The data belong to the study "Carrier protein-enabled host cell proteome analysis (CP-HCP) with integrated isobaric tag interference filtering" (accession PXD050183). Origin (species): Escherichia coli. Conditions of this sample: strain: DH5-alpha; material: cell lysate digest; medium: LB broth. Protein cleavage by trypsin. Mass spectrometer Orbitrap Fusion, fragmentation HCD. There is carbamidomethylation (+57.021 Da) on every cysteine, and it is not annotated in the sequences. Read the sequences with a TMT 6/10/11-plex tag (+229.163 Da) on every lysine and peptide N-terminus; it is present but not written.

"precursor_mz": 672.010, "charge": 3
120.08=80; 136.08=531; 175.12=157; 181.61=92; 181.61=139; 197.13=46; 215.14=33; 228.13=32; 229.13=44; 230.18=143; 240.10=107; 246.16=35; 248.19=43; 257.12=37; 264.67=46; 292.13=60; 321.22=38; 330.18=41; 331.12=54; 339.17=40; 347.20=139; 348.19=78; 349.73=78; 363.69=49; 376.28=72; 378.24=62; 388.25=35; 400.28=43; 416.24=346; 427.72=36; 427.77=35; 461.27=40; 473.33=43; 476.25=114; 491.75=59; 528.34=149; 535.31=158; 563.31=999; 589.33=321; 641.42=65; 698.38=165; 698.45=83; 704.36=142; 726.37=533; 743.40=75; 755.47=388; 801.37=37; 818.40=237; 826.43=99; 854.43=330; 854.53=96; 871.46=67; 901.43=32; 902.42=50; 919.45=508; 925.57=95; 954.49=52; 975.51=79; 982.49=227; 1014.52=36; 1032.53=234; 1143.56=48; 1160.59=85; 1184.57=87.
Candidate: GEFYQQLTNDLETAR
Estimated probability: 0.99
Mods: only the fixed ones
Calculated monoisotopic mass: 2013.0006 Da
Explained intensity: 51%
Bonds covered: 11 of 14
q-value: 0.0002
Protein's organism: Escherichia coli
Explained peaks: 120.08 immonium F, 136.08 immonium Y, 175.12 y1, 197.13 internal-LT-H2O, 215.14 internal-LT, 229.13 y2-NH3, 246.16 y2, 257.12 internal-QQ, 292.13 internal-YQ, 330.18 y3-NH3, 331.12 internal-TND, 347.20 y3, 476.25 y4, 589.33 y5, 704.36 y6, 726.37 b4, 801.37 y7-NH3, 818.40 y7, 826.43 a5, 854.43 b5, 901.43 y8-H2O, 902.42 y8-NH3, 919.45 y8, 954.49 a6, 982.49 b6, 1014.52 y9-H2O, 1032.53 y9, 1143.56 y10-NH3, 1160.59 y10